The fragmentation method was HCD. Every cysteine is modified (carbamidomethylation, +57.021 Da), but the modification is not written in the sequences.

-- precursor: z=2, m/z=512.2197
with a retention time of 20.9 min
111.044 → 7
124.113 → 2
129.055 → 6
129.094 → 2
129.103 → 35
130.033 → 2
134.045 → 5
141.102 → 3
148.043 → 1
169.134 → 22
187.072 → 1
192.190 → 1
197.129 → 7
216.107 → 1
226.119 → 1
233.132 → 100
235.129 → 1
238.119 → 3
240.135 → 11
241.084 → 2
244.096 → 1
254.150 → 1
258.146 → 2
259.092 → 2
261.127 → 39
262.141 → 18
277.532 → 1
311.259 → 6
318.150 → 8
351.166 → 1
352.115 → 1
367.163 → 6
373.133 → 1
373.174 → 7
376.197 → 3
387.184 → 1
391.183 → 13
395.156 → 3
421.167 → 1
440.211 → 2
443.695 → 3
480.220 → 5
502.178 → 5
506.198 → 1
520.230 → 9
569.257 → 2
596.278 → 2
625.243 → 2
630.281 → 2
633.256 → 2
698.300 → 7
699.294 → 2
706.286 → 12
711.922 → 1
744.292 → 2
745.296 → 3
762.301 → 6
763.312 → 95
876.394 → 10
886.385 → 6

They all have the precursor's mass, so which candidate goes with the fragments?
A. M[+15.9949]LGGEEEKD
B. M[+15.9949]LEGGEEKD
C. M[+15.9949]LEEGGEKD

A, that is, M[+15.9949]LGGEEEKD.

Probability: 99%
Fragment matches: y1 134.045 | internal GE 187.072 | b2-CH4SO 197.129 | a2 233.132 | internal EK-H2O 240.135 | internal EE-H2O 241.084 | internal GGE 244.096 | b3-CH4SO 254.150 | internal EK 258.146 | internal EE 259.092 | b2 261.127 | y2 262.141 | b3 318.150 | internal GGEE 373.133 | y3-H2O 373.174 | y3 391.183 | b5-CH4SO 440.211 | prec-CH4SO++ 480.220 | y4 520.230 | b6-CH4SO 569.257 | b6 633.256 | b7-CH4SO 698.300 | y6 706.286 | b7-H2O 744.292 | y7-H2O 745.296 | b7 762.301 | y7 763.312 | y8 876.394